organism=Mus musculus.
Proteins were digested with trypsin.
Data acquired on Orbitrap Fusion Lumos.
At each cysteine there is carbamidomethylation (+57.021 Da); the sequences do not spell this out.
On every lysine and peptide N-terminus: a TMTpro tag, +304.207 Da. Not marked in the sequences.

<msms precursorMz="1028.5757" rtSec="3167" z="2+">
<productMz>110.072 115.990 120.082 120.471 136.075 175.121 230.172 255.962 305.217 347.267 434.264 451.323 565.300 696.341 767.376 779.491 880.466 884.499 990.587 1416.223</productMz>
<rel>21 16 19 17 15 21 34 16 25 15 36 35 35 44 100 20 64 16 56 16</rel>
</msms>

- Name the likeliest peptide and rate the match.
  EMMAIWPNLSQK, 0.90

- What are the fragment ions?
  cleaved tag (305.217), b1 (434.264), y1 (451.323), b2 (565.300), b3 (696.341), b4 (767.376), y4 (779.491), b5 (880.466), y6 (990.587)

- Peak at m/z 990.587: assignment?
  m/z 990.587 is y6: the last 6 residues (PNLSQK), charge 1+.

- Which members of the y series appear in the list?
  y1, y4 and y6.

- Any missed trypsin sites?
  No.

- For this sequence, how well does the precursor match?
  The calculated m/z is 1028.5644, so the error is +11.0 ppm.